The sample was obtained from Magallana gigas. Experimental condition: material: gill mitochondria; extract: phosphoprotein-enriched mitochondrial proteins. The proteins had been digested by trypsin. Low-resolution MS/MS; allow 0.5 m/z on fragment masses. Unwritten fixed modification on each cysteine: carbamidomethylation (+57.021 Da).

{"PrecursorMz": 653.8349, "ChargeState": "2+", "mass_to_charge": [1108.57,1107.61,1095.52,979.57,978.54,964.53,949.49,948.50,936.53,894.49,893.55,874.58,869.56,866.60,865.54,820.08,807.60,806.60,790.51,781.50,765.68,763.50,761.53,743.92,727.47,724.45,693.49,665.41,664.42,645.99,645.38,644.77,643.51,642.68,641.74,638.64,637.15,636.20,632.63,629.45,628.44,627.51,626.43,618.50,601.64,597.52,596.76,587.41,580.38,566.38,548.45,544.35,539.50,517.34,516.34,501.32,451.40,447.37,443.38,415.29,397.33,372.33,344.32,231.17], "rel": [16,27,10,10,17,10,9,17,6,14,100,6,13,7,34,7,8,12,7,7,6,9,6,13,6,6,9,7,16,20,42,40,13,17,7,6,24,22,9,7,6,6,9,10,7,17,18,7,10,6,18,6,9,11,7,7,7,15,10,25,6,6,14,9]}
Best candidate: NPFGQVFQNQK 0.90
Modified residues: none | Formula: C59H87N17O17 | Calculated mass: 1305.6466 Da | Error: +6.6 ppm | Bonds covered: 5 of 10 | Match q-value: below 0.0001 | Neutral mass: 1305.655 Da | Order not shown by the fragments: N1-P2, G4-Q5, Q8-K11
Fragment assignments: 644.77 -> precursor-H2O++; 548.45 -> y9++; 948.50 -> y8; 664.42 -> y5; 517.34 -> y4; 1095.52 -> y9; 763.50 -> y6; 949.49 -> y8 iso1; 626.43 -> b6-NH3; 665.41 -> y5 iso1; 516.34 -> a5; 790.51 -> b7; 544.35 -> b5; 372.33 -> y3-NH3; 874.58 -> y7-NH3